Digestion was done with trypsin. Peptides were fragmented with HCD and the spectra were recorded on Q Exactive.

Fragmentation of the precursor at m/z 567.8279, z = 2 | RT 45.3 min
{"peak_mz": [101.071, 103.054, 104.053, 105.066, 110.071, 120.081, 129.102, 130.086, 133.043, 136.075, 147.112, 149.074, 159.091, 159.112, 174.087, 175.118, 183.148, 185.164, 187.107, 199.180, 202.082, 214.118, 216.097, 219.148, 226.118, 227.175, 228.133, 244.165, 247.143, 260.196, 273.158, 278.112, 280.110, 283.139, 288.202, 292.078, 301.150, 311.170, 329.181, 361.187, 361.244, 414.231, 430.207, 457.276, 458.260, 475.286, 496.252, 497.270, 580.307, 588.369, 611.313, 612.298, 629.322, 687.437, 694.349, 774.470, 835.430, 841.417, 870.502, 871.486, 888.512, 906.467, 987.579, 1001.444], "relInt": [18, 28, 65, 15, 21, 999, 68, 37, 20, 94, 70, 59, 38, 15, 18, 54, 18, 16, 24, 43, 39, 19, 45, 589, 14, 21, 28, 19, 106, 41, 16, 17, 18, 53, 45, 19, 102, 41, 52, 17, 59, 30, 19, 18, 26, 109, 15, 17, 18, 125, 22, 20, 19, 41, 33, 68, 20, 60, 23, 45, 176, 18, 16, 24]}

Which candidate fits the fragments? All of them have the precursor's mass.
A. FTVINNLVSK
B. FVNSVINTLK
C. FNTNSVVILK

Candidate B.

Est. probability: 99%
Fragment assignments: y1 147.112 | y2 260.196 | y3 361.244 | y4 475.286 | y5 588.369 | y6 687.437 | y7 774.470 | y8 888.512 | y9 987.579 | b2 247.143 | b3 361.187 | y1-H2O 129.102 | y1-NH3 130.086 | y4-H2O 457.276 | y4-NH3 458.260 | y8-H2O 870.502 | y8-NH3 871.486 | b4-H2O 430.207 | a2 219.148 | internal SV-CO 159.112 | internal NS-CO 174.087 | internal SV 187.107 | internal NS 202.082 | internal VN 214.118 | internal NT 216.097 | internal IN 228.133 | internal VNS-H2O 283.139 | internal VNS 301.150 | internal INT-H2O 311.170 | internal INT 329.181 | internal NSVI 414.231 | imm. F 120.081